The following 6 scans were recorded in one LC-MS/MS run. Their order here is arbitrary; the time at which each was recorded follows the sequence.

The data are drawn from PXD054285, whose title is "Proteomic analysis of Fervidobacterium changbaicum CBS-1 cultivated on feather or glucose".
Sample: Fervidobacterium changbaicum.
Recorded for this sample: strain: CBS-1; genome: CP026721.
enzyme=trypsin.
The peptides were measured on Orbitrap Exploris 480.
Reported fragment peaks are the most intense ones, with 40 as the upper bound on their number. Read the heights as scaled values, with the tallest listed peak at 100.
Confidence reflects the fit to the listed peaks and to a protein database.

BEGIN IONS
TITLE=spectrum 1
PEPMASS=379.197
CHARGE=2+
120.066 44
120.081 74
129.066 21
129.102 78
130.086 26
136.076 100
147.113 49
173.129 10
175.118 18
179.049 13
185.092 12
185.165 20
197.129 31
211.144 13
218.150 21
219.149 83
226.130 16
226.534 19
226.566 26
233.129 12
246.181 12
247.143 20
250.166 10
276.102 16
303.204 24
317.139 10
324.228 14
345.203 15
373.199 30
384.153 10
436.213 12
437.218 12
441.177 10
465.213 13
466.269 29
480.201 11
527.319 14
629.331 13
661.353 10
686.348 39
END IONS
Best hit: AGYYGVK (prob. 0.99)
Peaks accounted for: 129.066 = b2, 129.102 = y1-H2O, 130.086 = y1-NH3, 136.076 = immonium Y, 147.113 = y1, 246.181 = y2, 303.204 = y3, 384.153 = internal GYY, 441.177 = internal GYYG, 466.269 = y4, 629.331 = y5, 686.348 = y6
Elution time: 22.8 minutes

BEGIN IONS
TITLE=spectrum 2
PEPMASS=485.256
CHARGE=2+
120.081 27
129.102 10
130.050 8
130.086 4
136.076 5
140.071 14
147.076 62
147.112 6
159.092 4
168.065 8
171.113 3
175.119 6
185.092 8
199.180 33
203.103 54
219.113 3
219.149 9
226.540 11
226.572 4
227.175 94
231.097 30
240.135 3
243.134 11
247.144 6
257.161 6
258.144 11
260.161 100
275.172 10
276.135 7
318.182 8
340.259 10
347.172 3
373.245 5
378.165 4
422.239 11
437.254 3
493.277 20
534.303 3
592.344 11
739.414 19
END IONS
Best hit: TEFVAFQK (prob. 0.99)
Peaks accounted for: 120.081 = immonium F, 129.102 = y1-H2O, 130.086 = y1-NH3, 147.112 = y1, 203.103 = a2, 231.097 = b2, 247.144 = y4++, 257.161 = y2-H2O, 258.144 = y2-NH3, 275.172 = y2, 318.182 = internal FVA, 347.172 = internal AFQ, 378.165 = b3, 422.239 = y3, 493.277 = y4, 592.344 = y5, 739.414 = y6
Elution time: 50.1 minutes

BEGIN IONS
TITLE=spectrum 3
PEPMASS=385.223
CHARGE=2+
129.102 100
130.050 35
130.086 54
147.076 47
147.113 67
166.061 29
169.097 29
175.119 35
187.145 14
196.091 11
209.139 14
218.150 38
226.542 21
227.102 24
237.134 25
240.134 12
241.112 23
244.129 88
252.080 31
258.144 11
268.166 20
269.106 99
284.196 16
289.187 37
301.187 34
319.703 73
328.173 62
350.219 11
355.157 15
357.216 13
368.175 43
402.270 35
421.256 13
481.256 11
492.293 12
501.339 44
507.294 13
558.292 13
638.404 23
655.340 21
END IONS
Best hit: MHVIAAK (prob. 0.99)
Peaks accounted for: 129.102 = y1-H2O, 130.086 = y1-NH3, 147.113 = y1, 209.139 = internal HV-CO, 218.150 = y2, 237.134 = internal HV, 241.112 = a2, 269.106 = b2, 284.196 = internal VIA, 289.187 = y3, 319.703 = y6++, 350.219 = internal HVI, 368.175 = b3, 402.270 = y4, 421.256 = internal HVIA, 481.256 = b4, 501.339 = y5, 638.404 = y6
Elution time: 16.4 minutes

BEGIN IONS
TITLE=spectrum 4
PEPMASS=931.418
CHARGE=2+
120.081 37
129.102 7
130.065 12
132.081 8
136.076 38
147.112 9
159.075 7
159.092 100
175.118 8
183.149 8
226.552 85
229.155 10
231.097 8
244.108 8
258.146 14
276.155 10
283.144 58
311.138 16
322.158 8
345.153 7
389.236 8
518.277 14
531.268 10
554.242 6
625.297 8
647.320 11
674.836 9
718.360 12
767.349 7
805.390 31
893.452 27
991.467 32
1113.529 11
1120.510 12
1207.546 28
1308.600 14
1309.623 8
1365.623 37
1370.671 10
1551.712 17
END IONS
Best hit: FYWGTSEWSAEEIEK (prob. 0.99)
Peaks accounted for: 120.081 = immonium F, 129.102 = y1-H2O, 136.076 = immonium Y, 147.112 = y1, 159.075 = internal GT, 159.092 = immonium W, 244.108 = internal WG, 258.146 = y2-H2O, 276.155 = y2, 283.144 = a2, 311.138 = b2, 345.153 = internal WGT, 389.236 = y3, 518.277 = y4, 554.242 = b4, 647.320 = y5, 718.360 = y6, 767.349 = y13-H2O++, 805.390 = y7, 991.467 = y8, 1120.510 = y9, 1207.546 = y10, 1308.600 = y11, 1365.623 = y12, 1551.712 = y13
Elution time: 83.8 minutes

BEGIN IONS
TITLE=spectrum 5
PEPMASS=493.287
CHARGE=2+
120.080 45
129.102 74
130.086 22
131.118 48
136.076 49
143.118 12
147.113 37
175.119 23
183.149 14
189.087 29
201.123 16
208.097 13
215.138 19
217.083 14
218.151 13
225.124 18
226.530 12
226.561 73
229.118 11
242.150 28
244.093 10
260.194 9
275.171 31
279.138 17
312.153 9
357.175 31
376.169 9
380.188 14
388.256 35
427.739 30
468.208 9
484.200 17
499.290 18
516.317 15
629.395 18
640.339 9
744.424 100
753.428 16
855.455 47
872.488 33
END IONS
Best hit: IQDIQLGAK (prob. 0.99)
Peaks accounted for: 129.102 = y1-H2O, 130.086 = y1-NH3, 147.113 = y1, 201.123 = y2-NH3, 218.151 = y2, 225.124 = b2-NH3, 229.118 = internal DI, 242.150 = b2, 244.093 = internal QD, 275.171 = y3, 357.175 = b3, 388.256 = y4, 427.739 = y8-H2O++, 499.290 = y5-NH3, 516.317 = y5, 629.395 = y6, 744.424 = y7, 855.455 = y8-NH3, 872.488 = y8
Elution time: 38.9 minutes

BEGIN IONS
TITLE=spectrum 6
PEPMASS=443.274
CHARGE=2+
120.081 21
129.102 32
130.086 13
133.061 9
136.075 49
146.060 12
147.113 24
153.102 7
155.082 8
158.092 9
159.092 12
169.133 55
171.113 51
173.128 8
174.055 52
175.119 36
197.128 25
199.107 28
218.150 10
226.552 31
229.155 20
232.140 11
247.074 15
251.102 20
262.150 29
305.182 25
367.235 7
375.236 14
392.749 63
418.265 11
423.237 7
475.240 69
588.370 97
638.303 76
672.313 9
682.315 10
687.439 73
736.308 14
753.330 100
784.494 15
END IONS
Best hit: TPVGLLSAK (prob. 0.99)
Peaks accounted for: 129.102 = y1-H2O, 130.086 = y1-NH3, 147.113 = y1, 171.113 = a2, 199.107 = b2, 218.150 = y2, 305.182 = y3, 367.235 = internal PVGL, 392.749 = y8++, 418.265 = y4, 588.370 = y6, 687.439 = y7, 784.494 = y8
Elution time: 44.7 minutes